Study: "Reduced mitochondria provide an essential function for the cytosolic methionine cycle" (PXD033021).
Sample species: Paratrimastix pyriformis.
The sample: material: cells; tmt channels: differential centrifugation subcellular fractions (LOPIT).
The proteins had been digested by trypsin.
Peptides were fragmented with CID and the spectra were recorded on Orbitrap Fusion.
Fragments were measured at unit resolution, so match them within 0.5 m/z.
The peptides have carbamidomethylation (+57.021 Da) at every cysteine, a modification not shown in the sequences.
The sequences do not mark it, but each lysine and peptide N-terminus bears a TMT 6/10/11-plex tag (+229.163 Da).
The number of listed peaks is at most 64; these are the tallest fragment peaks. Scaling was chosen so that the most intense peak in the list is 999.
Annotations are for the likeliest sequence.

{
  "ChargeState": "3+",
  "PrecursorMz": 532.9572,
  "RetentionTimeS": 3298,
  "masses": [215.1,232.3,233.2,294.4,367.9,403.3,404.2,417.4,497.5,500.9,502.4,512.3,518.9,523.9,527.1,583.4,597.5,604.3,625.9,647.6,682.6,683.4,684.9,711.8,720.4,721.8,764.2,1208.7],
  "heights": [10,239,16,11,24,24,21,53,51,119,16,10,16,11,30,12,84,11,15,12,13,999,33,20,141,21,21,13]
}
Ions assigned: 232.3 [y2], 604.3 [y6], 764.2 [y7], 367.9 [b2++], 417.4 [b3++], 597.5 [b6++], 683.4 [b8++], 527.1 [parent-H2O+++]
Proposed sequence: KFVCAEGDGR (confidence 0.99)
Modified residues: only the fixed ones
Calculated mass: 1595.8496 Da
Backbone bonds with an ion: 5 of 9
Protein's organism: Paratrimastix pyriformis
Neutral mass: 1595.850 Da
Termini: one end was not made by the enzyme